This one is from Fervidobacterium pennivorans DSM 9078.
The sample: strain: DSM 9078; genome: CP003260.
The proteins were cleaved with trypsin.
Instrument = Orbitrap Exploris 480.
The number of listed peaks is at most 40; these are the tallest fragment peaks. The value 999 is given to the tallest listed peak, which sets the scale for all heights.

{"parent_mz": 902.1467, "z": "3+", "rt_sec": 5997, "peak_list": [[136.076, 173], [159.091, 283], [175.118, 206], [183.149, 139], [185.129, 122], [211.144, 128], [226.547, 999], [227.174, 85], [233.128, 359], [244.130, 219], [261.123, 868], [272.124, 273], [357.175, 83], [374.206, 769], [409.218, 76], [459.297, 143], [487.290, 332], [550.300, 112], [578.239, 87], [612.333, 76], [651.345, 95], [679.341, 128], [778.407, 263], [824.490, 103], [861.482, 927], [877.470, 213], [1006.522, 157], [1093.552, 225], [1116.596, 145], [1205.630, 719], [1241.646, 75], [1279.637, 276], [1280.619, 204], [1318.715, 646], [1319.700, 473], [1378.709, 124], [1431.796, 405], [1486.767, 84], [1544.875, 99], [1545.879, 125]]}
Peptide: IAALNEIVYEPIVWSEVVEFLDR
Probability: 0.99
Calculated monoisotopic mass: 2703.4160 Da
Precursor mass error: +0.9 ppm
Bonds covered: 13 of 22
Protein's organism: Fervidobacterium pennivorans
Precursor neutral mass: 2703.418 Da
Residues whose order the peaks leave open: I1-A2, A3-E6, I7-V8, Y9-E10, P11-I12, F20-D22
Marked peaks: 175.118: y1 +R, 550.300: y4 +FLD, 679.341: y5 +E, 778.407: y6 +V, 877.470: y7 +V, 1006.522: y8 +E, 1093.552: y9 +S, 1279.637: y10 +W, 1378.709: y11 +V, 185.129: b2 +IA, 612.333: b6, 824.490: b8 +IV, 1116.596: b10 +YE, 357.175: LNE internal, 136.076: imm Y, 159.091: imm W